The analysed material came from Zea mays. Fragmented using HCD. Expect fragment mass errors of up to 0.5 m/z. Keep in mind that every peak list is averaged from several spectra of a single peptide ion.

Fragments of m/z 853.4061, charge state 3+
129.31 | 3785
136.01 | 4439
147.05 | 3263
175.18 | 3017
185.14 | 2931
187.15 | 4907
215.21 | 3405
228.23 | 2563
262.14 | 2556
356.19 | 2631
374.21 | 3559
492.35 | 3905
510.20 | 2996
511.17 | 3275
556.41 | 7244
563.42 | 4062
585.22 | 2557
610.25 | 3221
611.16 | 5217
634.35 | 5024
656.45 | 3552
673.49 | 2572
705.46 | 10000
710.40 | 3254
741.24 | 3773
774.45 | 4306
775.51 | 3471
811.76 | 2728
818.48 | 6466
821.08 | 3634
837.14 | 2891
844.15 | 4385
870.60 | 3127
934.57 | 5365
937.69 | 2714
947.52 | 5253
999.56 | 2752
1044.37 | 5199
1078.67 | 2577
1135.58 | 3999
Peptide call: TSGQIASGHEDLLNGMEIAAATEDK - 0.90
PTMs: none
Formula: C105H172N30O42S
Share of listed intensity explained: 38%
Bond coverage: 11 of 24
Order not fixed by the main ion series: T1-Q4, I5-N14, T22-E23
Annotation: 147.05 (y1+) | 228.23 (b3-H2O+) | 262.14 (y2+) | 356.19 (b4-H2O+) | 374.21 (b4+) | 492.35 (y4+) | 563.42 (y5+) | 634.35 (y6+) | 705.46 (y7+) | 741.24 (b15++) | 818.48 (y8+) | 947.52 (y9+) | 1078.67 (y10+) | 1135.58 (y11+)